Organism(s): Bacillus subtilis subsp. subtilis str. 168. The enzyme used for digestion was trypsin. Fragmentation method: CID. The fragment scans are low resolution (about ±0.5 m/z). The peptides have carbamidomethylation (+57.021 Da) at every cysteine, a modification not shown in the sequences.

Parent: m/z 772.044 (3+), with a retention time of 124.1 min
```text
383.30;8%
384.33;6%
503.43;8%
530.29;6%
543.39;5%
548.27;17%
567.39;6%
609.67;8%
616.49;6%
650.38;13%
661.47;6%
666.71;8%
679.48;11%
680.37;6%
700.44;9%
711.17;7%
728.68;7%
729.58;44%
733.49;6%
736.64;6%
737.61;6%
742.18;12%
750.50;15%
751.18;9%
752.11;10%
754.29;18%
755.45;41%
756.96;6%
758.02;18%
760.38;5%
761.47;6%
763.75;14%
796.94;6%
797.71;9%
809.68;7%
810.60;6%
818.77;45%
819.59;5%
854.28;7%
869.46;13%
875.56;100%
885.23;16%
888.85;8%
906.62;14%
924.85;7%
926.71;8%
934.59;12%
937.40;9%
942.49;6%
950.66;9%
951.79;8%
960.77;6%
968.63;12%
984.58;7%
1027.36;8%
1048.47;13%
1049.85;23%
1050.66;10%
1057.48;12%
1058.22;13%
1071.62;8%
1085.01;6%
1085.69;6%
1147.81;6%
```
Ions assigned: 503.43 is y5+ | 548.27 is b5-H2O+ | 650.38 is y6+ | 661.47 is b6-H2O+ | 679.48 is b6+ | 680.37 is b6+ iso1 | 700.44 is y21+++ | 736.64 is b7+ | 761.47 is y15++ | 818.77 is y17++ | 906.62 is b18++ | 924.85 is y19++ | 950.66 is y8+ | 1027.36 is b21++ | 1049.85 is y21++ or y9+
What it could be: {"DTYSVIGGGDSAAAVEK[+43.0058]FGLADK": "85%"}
PTMs: carbamylation on K17
Theoretical neutral mass: 2313.1125 Da
Source protein: Phosphoglycerate kinase (pgk, P40924)
Order not fixed by the main ion series: D1-T2, Y3-S4, V5-I6, G9-V15, E16-K17, G19-A21, D22-K23